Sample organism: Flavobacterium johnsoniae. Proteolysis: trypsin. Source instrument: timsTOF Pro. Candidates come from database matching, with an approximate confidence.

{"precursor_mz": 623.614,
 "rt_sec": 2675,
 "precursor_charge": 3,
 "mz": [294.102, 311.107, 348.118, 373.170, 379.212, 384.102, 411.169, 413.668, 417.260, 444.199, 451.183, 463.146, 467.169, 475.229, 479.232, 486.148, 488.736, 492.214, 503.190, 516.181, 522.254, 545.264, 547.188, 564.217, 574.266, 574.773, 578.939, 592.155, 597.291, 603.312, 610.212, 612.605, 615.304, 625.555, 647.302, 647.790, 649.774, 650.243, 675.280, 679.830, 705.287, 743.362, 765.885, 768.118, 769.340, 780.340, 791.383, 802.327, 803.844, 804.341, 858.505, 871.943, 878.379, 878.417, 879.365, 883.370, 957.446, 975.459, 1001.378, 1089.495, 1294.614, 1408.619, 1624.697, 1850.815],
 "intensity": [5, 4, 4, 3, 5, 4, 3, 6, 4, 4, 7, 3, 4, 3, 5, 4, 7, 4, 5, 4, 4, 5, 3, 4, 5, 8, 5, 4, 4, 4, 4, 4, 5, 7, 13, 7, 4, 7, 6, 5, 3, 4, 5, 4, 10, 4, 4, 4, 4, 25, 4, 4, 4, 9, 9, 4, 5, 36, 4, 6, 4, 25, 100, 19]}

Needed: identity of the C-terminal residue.
R, that is, arginine.

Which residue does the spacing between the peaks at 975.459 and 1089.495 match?
They sit 114.036 apart, and that matches asparagine (N) (residue mass 114.043).

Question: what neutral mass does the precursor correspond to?
The value is 1867.820 Da, the product of (m/z − 1.00728) and 3.

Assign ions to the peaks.
1624.697 -> y15, 975.459 -> y9, 1408.619 -> y13, 804.341 -> y15-NH3++, 647.302 -> y12++, 769.340 -> y14++, 878.417 -> y8, 1089.495 -> y10, 957.446 -> y9-H2O, 545.264 -> y10++, 479.232 -> y9-H2O++, 379.212 -> y3, 878.379 -> y16++, 791.383 -> y7, 803.844 -> y15-H2O++, 373.170 -> internal PSST, 705.287 -> b6-H2O

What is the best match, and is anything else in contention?
IMSEDFGNPSSTHSFGR
Certainty: 0.99

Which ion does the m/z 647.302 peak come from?
The peak at m/z 647.302 belongs to y12++, i.e. the last 12 residues (FGNPSSTHSFGR), charge 2+.

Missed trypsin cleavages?
No, none.

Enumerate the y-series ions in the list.
y3, y7, y8, y9, y10, y12, y13, y14, y15 and y16.